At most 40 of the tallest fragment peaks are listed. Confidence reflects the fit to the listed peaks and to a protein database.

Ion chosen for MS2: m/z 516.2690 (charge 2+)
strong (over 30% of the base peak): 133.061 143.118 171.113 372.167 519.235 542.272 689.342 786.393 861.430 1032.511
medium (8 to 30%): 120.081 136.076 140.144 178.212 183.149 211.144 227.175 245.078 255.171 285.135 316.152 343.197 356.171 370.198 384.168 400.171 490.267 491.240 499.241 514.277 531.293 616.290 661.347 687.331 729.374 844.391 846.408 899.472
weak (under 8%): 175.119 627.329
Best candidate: AVYAHFPIN [0.99]
Mods: none
Elemental formula: C50H70N12O12
Theoretical neutral mass: 1030.5236 Da
Bonds covered: 6 of 8
Protein match: Large ribosomal subunit protein uL6 (LOC113497792, A0A7E5VYY3)
Organism: Trichoplusia ni
Precursor neutral mass: 1030.523 Da
Cleavage: one end was not made by the enzyme
Residues the ladder does not order: A1-V2, Y3-A4
Identified fragments:
m/z 120.081: Imm-F
m/z 133.061: y1+
m/z 136.076: Imm-Y
m/z 143.118: a2+
m/z 171.113: b2+
m/z 183.149: PI-CO internal
m/z 211.144: PI internal
m/z 285.135: HF internal
m/z 343.197: y3+
m/z 356.171: AHF internal
m/z 372.167: YAH internal
m/z 490.267: y4+
m/z 514.277: a5+
m/z 519.235: YAHF internal
m/z 542.272: b5+
m/z 627.329: y5+
m/z 661.347: a6+
m/z 689.342: b6+
m/z 786.393: b7+
m/z 861.430: y7+
m/z 899.472: b8+

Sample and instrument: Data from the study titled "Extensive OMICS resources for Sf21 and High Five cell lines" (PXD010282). The study covers Spodoptera frugiperda and Trichoplusia ni. Enzyme: trypsin. Fragment m/z values are singly charged equivalents where a charge could be assigned, and as recorded otherwise.